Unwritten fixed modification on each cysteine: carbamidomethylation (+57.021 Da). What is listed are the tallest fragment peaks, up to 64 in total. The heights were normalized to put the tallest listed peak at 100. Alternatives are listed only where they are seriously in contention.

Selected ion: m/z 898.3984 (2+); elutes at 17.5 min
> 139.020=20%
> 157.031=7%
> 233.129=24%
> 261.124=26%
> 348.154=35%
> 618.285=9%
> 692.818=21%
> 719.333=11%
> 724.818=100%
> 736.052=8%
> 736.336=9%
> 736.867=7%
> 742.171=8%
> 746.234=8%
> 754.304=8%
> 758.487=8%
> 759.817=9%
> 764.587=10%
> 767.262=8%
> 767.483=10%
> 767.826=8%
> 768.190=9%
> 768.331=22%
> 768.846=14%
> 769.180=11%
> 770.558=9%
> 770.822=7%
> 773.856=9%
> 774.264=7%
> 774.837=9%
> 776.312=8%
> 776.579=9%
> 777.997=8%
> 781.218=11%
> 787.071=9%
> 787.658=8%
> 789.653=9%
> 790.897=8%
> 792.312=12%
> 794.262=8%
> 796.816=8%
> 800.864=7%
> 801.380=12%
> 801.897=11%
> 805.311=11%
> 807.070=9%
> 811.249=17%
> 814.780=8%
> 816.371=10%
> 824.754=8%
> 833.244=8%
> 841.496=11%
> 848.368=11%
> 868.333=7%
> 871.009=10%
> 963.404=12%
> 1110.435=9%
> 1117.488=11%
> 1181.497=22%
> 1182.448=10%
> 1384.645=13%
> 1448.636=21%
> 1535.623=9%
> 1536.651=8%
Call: PYSPGLAM(+15.99)DETGQNSGR
Conf.: very likely
Runners-up: none found
Theoretical neutral mass: 1794.7843 Da
Error: -1.1 ppm
Bond coverage: 8 of 16
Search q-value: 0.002
Measured neutral mass: 1794.782 Da
Order taken from the database: P1-Y2, P4-L6, G12-R17
Fragment ions:
> 139.020=20% n/a
> 157.031=7% n/a
> 233.129=24% a2+
> 261.124=26% b2+
> 348.154=35% b3+
> 618.285=9% y6+
> 692.818=21% y14-CH4SO++
> 719.333=11% y7+
> 724.818=100% y14++
> 736.052=8% n/a
> 736.336=9% y15-CH4SO++
> 736.867=7% n/a
> 742.171=8% n/a
> 746.234=8% n/a
> 754.304=8% n/a
> 758.487=8% n/a
> 759.817=9% y15-NH3++
> 764.587=10% n/a
> 767.262=8% n/a
> 767.483=10% n/a
> 767.826=8% n/a
> 768.190=9% n/a
> 768.331=22% y15++
> 768.846=14% n/a
> 769.180=11% n/a
> 770.558=9% n/a
> 770.822=7% n/a
> 773.856=9% n/a
> 774.264=7% n/a
> 774.837=9% n/a
> 776.312=8% n/a
> 776.579=9% n/a
> 777.997=8% n/a
> 781.218=11% n/a
> 787.071=9% n/a
> 787.658=8% n/a
> 789.653=9% n/a
> 790.897=8% n/a
> 792.312=12% n/a
> 794.262=8% n/a
> 796.816=8% n/a
> 800.864=7% n/a
> 801.380=12% n/a
> 801.897=11% n/a
> 805.311=11% n/a
> 807.070=9% n/a
> 811.249=17% n/a
> 814.780=8% n/a
> 816.371=10% n/a
> 824.754=8% n/a
> 833.244=8% n/a
> 841.496=11% n/a
> 848.368=11% y8+
> 868.333=7% n/a
> 871.009=10% n/a
> 963.404=12% y9+
> 1110.435=9% y10+
> 1117.488=11% n/a
> 1181.497=22% y11+
> 1182.448=10% n/a
> 1384.645=13% n/a
> 1448.636=21% y14+
> 1535.623=9% n/a
> 1536.651=8% n/a

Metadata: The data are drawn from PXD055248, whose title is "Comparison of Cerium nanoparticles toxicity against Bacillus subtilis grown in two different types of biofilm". Sampled organism(s): Bacillus subtilis. Sample conditions: strain: NCIB3610. Proteins were subjected to digestion with trypsin. MS used: Q Exactive.